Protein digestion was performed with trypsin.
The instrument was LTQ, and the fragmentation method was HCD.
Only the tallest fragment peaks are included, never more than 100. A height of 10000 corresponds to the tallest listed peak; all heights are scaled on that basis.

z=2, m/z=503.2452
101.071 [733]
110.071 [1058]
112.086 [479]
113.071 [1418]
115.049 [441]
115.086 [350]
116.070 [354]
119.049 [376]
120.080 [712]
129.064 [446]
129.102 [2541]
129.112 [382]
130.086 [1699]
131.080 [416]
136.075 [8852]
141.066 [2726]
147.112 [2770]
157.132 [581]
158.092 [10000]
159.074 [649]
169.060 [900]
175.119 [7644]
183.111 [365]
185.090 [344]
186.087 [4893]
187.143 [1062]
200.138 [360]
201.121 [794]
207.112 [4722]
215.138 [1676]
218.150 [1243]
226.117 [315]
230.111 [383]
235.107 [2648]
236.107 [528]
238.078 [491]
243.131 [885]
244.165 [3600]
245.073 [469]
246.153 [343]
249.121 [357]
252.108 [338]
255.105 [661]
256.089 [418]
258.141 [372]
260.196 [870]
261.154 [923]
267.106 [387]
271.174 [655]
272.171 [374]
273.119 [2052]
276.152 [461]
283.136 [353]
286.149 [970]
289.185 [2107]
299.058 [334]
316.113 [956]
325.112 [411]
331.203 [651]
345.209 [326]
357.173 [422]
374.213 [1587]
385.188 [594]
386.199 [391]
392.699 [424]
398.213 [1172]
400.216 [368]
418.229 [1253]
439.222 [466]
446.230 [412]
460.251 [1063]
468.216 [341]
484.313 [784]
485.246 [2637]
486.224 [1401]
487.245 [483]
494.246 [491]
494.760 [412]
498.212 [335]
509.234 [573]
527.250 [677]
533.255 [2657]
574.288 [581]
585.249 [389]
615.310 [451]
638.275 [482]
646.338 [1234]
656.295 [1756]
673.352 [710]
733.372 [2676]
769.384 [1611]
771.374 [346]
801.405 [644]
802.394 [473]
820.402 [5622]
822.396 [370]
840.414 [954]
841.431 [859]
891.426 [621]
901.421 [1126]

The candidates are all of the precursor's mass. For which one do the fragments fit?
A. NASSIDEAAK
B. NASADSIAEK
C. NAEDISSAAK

A
Looking at matched b and y ions, we get 10 for A, 8 for B and 7 for C.

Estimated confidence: near certain, 99%
Ions assigned: 158.092 [a2], 820.402 [y8], 186.087 [b2], 147.112 [y1], 733.372 [y7], 533.255 [y5], 129.102 [y1-H2O], 289.185 [y3], 273.119 [b3], 130.086 [y1-NH3], 418.229 [y4], 218.150 [y2], 646.338 [y6], 316.113 [DEA internal], 169.060 [b2-NH3], 201.121 [y2-NH3], 255.105 [b3-H2O], 271.174 [y3-H2O], 802.394 [y8-H2O], 256.089 [b3-NH3], 400.216 [y4-H2O], 200.138 [y2-H2O]